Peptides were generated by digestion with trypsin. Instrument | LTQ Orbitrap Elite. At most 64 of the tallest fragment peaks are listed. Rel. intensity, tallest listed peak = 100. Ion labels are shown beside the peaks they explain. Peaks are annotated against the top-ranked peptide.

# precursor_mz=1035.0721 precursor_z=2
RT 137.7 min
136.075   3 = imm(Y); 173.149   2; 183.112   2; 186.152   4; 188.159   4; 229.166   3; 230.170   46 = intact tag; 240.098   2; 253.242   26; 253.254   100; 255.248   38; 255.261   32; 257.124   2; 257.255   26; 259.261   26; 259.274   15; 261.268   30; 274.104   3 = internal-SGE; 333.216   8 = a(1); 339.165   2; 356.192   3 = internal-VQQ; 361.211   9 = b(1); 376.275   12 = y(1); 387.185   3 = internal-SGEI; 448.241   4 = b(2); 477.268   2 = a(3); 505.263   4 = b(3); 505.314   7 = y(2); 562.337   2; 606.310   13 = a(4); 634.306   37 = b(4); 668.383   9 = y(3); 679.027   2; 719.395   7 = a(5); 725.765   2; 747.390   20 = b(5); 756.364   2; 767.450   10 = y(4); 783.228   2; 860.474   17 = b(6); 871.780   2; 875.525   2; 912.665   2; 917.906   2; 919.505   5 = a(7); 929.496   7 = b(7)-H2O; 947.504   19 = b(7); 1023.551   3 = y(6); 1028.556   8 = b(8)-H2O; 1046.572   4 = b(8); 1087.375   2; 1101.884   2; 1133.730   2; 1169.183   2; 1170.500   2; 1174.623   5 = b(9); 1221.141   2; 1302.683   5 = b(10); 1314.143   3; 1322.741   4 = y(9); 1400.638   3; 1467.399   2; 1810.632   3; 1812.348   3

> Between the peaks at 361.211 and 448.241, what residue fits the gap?
The match is serine (S): gap 87.030, residue mass 87.032.

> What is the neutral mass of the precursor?
2068.130 Da = 2 × (m/z − 1.00728).

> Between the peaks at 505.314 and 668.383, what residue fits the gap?
Observed difference: 163.069. Matching residue: tyrosine (Y). Residue mass: 163.063.

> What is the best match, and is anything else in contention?
1. (+229.16)-MSGEILSVQQVYEK(+229.16), 99%

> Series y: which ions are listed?
y1, y2, y3, y4, y6 and y9.

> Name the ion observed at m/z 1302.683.
The ion at m/z 1302.683 is b(10), corresponding to the first 10 residues (MSGEILSVQQ), charge 1+.

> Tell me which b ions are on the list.
b1, b2, b3, b4, b5, b6, b7, b8, b9 and b10.

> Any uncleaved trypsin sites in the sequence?
No missed sites.